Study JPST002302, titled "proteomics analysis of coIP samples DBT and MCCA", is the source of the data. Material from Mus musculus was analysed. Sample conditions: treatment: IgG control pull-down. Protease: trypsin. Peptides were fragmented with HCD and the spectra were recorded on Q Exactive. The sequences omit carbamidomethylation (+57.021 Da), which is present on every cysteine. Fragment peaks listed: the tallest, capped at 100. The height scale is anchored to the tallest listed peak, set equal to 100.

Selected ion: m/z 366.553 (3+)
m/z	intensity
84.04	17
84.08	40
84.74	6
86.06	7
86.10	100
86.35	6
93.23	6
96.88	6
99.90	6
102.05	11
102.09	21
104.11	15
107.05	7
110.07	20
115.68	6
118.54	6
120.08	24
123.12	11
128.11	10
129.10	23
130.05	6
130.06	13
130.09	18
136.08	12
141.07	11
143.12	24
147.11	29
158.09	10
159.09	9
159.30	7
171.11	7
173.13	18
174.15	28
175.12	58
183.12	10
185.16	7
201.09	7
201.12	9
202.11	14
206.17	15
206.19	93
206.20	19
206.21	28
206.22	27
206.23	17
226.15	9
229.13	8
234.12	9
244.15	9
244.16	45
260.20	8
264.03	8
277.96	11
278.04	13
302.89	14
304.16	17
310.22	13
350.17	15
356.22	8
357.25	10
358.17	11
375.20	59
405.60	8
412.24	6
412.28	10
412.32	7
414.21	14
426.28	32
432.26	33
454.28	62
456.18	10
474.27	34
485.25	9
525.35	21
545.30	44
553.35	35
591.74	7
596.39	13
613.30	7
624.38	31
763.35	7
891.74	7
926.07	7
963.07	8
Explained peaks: [(86.10, "L/I immonium"), (454.28, "b4"), (375.20, "y3"), (175.12, "y1"), (545.30, "y5"), (553.35, "b5"), (474.27, "y4"), (426.28, "a4"), (624.38, "b6"), (525.35, "a5"), (84.04, "E-H2O immonium"), (304.16, "y2"), (596.39, "a6"), (102.05, "E immonium"), (358.17, "y3-NH3"), (158.09, "y1-NH3"), (183.12, "b1")]
Assignment: (+26)-RISAVAVAER (prob. 80%)